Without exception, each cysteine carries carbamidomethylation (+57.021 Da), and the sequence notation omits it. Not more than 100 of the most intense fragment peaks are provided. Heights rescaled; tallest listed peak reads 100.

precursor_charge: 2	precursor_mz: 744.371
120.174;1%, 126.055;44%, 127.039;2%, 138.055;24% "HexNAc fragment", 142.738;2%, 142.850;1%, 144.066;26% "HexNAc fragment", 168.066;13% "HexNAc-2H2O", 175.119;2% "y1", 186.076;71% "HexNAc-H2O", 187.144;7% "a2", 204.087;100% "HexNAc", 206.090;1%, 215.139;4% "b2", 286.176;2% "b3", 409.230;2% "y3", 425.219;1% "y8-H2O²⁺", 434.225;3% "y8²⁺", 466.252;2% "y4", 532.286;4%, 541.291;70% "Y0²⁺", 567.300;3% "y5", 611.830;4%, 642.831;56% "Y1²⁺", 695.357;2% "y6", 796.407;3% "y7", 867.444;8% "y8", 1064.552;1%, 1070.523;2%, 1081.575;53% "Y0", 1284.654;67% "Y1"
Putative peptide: TIATQTGPHR, carrying O-linked sugar of composition HexNAc2 (+406.159 Da) at an undetermined site
Match confidence: 90%
Other contenders: none

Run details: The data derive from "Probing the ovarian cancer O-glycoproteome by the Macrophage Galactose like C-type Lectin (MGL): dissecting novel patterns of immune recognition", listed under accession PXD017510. Sample origin: Homo sapiens. The study probes the ovarian cancer O-glycoproteome for Tn-carrying glycopeptides that bind the dendritic cell lectin MGL, using lectin weak affinity chromatography with MGL or VVA on glycoengineered ovarian cancer cells (COSMC knockout SimpleCells) and tumor tissues. These runs are VVA-enriched glycopeptides from total cell lysate or secretome of two ovarian cancer cell lines. Sample details: strain: OVCAR-3; material: total cell lysate; genotype: COSMC knockout (SimpleCell); medium: RPMI 1640 with 10% fetal calf serum; health: ovarian cancer; extract: VVA lectin weak affinity chromatography Tn-glycopeptide enrichment. Digestion: trypsin. Run on Orbitrap Fusion, fragmented with HCD.